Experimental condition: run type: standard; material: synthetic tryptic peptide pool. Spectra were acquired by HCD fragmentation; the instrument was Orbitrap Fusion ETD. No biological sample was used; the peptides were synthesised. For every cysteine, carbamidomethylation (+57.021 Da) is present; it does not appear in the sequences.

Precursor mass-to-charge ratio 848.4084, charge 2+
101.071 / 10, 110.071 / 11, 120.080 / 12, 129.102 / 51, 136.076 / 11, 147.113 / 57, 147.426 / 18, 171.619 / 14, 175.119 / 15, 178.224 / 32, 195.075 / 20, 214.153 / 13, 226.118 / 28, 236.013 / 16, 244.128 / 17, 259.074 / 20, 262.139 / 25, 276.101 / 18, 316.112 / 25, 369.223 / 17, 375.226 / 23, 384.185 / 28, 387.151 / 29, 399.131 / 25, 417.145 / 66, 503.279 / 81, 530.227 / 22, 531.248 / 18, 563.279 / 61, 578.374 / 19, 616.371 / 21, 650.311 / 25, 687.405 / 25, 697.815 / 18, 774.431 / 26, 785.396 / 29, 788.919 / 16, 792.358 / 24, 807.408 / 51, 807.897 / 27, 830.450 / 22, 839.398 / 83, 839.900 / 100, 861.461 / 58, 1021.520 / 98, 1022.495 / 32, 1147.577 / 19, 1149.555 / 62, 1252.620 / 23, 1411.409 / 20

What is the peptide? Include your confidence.
#1 QM(ox)TGLQCSSALGALDK - 0.99

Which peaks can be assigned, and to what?
101.071 is a1; 129.102 is y1-H2O; 147.113 is y1; 244.128 is y2-H2O; 259.074 is b2-NH3; 262.139 is y2; 276.101 is b2; 375.226 is y3; 417.145 is b4-NH3; 503.279 is y5; 530.227 is b5-NH3; 616.371 is y6; 687.405 is y7; 774.431 is y8; 839.398 is parent-H2O++; 839.900 is parent-NH3++; 861.461 is y9; 1021.520 is y10; 1149.555 is y11

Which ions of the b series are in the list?
b2.

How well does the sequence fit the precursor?
Calc. m/z 848.4057, error +3.2 ppm.

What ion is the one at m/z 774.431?
m/z 774.431 = y8; the last 8 residues (SALGALDK), charge 1+.

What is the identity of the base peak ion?
What appears at m/z 839.900 is parent-NH3++, namely the whole peptide after loss of ammonia.